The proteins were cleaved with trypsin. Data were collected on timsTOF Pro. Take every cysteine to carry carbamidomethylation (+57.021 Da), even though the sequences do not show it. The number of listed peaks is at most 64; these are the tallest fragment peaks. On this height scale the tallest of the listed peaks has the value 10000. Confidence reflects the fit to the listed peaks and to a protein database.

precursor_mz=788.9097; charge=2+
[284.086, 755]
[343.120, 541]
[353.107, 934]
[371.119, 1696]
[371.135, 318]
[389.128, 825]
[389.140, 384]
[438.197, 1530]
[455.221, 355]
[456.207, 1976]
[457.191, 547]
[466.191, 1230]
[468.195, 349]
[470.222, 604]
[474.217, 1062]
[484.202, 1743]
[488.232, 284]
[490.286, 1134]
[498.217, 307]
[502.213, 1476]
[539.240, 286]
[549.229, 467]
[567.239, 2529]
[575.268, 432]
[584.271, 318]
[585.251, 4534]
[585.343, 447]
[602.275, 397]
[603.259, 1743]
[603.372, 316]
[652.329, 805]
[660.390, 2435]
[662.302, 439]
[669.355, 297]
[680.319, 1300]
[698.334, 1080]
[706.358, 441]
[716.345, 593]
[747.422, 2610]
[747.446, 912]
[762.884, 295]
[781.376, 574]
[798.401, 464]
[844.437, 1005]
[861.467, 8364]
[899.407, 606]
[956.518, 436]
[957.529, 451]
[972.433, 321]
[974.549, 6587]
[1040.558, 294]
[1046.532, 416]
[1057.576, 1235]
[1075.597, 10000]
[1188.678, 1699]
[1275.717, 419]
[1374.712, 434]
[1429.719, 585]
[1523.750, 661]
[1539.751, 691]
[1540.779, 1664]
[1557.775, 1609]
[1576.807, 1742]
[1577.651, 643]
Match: EGDSLTLNSGLTEIK
Conf.: confident, 99%
Lower-ranked matches: none
Chemical formula: C66H113N17O27; Monoisotopic mass: 1575.7992 Da; Matched intensity: 67%; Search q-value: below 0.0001; Observed mass: 1575.805 Da; Residues whose order the peaks leave open: E1-D3, T12-K15
Annotation:
y4	490.286
y5	603.372
y6	660.390
y7	747.422
y8	861.467
y9	974.549
y10	1075.597
y11	1188.678
y12	1275.717
b4	389.128
b5	502.213
b6	603.259
b7	716.345
y8-NH3	844.437
y9-NH3	957.529
y10-H2O	1057.576
b3-H2O	284.086
b4-H2O	371.119
b5-H2O	484.202
b6-H2O	585.251
b7-H2O	698.334
b9-H2O	899.407
a5	474.217
a6	575.268
precursor	1576.807